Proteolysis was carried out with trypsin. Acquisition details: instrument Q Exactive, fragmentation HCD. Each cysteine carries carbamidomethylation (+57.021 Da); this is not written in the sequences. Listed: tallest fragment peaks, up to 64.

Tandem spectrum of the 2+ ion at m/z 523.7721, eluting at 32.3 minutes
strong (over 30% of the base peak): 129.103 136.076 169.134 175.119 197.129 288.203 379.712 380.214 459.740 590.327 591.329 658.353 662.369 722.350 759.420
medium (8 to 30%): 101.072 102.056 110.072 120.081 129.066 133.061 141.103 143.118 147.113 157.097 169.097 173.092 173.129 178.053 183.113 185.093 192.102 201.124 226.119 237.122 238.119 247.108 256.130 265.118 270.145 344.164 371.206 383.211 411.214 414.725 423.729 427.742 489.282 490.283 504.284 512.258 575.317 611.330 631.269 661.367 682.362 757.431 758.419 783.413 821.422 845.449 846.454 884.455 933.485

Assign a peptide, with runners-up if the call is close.
1) GAPVM[+15.9949]ATDLR - firm, 99%

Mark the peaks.
y1 at 175.119; y2 at 288.203; y4 at 504.284; y5 at 575.317; y6 at 722.350; y7 at 821.422; y7^2 at 411.214; y8^2 at 459.740; b2 at 129.066; b3 at 226.119; y6-CH4SO at 658.353; y8-CH4SO^2 at 427.742; a2 at 101.072; internal PVM[+15.9949] at 344.164
Another precursor seems to contribute: LSSPATLNSR/2 at m/z 523.29, with b2 at 201.124; y4 at 489.282; y5 at 590.327; y6 at 661.367; y7 at 758.419; y8 at 845.449